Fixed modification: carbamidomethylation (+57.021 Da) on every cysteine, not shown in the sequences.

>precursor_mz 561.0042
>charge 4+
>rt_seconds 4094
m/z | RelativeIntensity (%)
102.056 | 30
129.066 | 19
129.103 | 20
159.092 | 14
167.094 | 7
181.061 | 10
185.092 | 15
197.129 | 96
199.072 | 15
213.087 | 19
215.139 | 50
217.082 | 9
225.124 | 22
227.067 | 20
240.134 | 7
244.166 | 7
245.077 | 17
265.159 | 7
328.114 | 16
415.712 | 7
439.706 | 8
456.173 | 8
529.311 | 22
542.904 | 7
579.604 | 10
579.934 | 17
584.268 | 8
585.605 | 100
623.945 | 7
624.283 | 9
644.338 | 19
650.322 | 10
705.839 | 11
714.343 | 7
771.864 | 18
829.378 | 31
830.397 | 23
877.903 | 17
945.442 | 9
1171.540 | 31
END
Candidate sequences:
- EIEDPN[+0.9840]DQKPEDWDERPK	very high, 98%
Molecular formula: C95H141N25O38 | Calculated mass: 2239.9869 Da | Intensity explained: 71% | Residues the ladder does not order: E1-E3, D7-Q8, E15-R16, P17-K18
Ion assignments: a1 102.056, y1-H2O 129.103, immonium W 159.092, DP-CO internal 185.092, DP internal 213.087, a2 215.139, ED-CO internal 217.082, b2-H2O 225.124, ED-H2O internal 227.067, y2 244.166, ED internal 245.077, y4++ 265.159, DPN[+0.9840] internal 328.114, y6++ 415.712, PN[+0.9840]DQ internal 456.173, y4 529.311, b10++ 584.268, y14+++ 585.605, y15+++ 623.945, y15+++ iso1 624.283, y5 644.338, y10++ 650.322, y11-NH3++ 705.839, y12++ 771.864, y13++ 829.378, y14++ 877.903, y7 945.442, y9 1171.540

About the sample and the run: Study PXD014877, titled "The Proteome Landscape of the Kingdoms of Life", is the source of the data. A survey of the proteomes of about 100 taxonomically diverse organisms from all kingdoms of life (bacteria, archaea, protists, fungi, plants, animals), measured with one standardized workflow using a microstructured chromatography column. Eukaryotic digests were split into 8 high-pH reversed-phase fractions, while prokaryotes were measured as single runs. The data are used to compare proteome composition across species and to train peptide property prediction. Recorded for this sample: organism: Gallus gallus; fraction: high-pH fraction 7. The digestion used trypsin. Setup: Q Exactive, HCD.